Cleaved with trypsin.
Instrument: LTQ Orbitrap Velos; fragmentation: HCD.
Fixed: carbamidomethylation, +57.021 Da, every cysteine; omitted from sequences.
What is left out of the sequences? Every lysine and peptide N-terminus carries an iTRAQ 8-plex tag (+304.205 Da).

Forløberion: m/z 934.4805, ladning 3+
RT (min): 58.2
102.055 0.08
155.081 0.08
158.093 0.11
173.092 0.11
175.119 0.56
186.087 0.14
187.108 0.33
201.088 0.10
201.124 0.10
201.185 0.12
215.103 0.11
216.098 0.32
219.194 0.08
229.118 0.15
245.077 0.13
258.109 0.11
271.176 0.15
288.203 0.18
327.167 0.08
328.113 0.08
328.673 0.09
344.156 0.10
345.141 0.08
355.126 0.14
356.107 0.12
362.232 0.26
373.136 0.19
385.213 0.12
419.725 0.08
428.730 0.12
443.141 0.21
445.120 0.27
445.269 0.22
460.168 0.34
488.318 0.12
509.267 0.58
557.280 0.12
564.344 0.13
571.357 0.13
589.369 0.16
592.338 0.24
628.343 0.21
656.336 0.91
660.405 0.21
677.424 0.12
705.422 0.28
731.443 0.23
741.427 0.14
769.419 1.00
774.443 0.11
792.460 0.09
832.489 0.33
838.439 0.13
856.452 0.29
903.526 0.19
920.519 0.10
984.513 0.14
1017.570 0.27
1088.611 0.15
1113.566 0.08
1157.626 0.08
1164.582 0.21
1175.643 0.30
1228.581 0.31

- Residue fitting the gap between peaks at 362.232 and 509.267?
  Difference 147.035, in line with methionine (M) with oxidation (residue mass 147.035).

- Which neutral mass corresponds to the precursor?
  The neutral mass is 2800.420 Da, from (m/z − 1.00728) × 3.

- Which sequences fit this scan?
  - GM[Oxidation]FLSQEDVEAVSANATAATTVLR (confidence 99%)

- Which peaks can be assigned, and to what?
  {"y1": 175.119, "y2": 288.203, "y4": 488.318, "y5": 589.369, "y6": 660.405, "y7": 731.443, "y8": 832.489, "y9": 903.526, "y10": 1017.570, "y11": 1088.611, "y12": 1175.643, "b1": 362.232, "b2": 509.267, "b3": 656.336, "b4": 769.419, "b5": 856.452, "b6": 984.513, "b7": 1113.566, "b8": 1228.581, "y1-17": 158.093, "y2-17": 271.176, "y5-18": 571.357, "y12-18": 1157.626, "b2-64": 445.269, "b3-64": 592.338, "b4-64": 705.422, "b5-64": 792.460, "b5-18": 838.439, "b6-64": 920.519, "b8-64": 1164.582, "a3": 628.343, "a4": 741.427, "internal AT-18": 155.081, "internal AT": 173.092, "internal AN": 186.087, "internal VS": 187.108, "internal EA": 201.088, "internal LS": 201.124, "internal DV": 215.103, "internal SQ": 216.098, "internal VE": 229.118, "internal ED": 245.077, "internal QE": 258.109, "internal SANA": 344.156, "internal SQE": 345.141, "internal QED-18": 355.126, "internal QED": 373.136, "internal SQED": 460.168, "imm. E": 102.055}